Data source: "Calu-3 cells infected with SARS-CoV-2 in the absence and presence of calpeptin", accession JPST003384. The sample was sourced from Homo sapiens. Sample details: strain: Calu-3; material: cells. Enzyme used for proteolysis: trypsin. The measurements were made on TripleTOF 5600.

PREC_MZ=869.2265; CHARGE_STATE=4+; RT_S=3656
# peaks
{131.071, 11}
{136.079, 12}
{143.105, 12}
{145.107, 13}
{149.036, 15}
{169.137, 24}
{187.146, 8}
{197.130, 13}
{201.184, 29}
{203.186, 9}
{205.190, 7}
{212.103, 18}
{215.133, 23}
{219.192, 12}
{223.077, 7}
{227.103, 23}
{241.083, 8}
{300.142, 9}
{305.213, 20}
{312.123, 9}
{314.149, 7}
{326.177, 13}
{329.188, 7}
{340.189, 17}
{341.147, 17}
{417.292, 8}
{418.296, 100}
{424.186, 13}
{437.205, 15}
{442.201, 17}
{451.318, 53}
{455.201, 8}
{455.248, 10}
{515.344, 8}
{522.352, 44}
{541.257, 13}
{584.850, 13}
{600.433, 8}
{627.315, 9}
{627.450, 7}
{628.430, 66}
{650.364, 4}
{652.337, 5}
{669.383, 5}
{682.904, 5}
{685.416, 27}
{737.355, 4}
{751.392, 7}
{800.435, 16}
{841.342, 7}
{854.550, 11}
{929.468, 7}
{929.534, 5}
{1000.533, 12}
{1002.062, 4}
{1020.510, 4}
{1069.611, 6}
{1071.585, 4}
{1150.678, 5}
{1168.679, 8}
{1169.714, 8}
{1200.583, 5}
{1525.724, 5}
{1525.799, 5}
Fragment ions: y1 +K[iTRAQ8plex] at 451.318, y2 +A at 522.352, y3 +Y at 685.416, y4 +D at 800.435, y5 +E at 929.468, y6 +A at 1000.533, y8 +EA at 1200.583, y11 +PVE at 1525.799, b1 +[iTRAQ8plex]-L at 418.296, b2 +P at 515.344, b3 +I at 628.430, b7 at 1069.611, b8 +V at 1168.679, b8-H2O at 1150.678, a3 at 600.433, int. NP at 212.103, int. PE at 227.103, int. PESQV at 541.257, cleaved tag at 305.213
Putative IDs:
1. [iTRAQ8plex]-LPIPESQVITINPELPVEEAAEDYAK[iTRAQ8plex]: 90%
Modified residues: an iTRAQ 8-plex tag on the N-terminus and an iTRAQ 8-plex tag on K26; Elemental formula: C143[13C]14H253N35[15N]2O50; Monoisotopic mass: 3472.8802 Da; Share of listed intensity explained: 49%; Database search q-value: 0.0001; Source protein: 6-phosphogluconolactonase (PGLS, O95336); Position in protein: 103-128; Protein's organism: Homo sapiens; Residues the ladder does not order: P4-Q7, I9-L15, P16-E18, E19-A20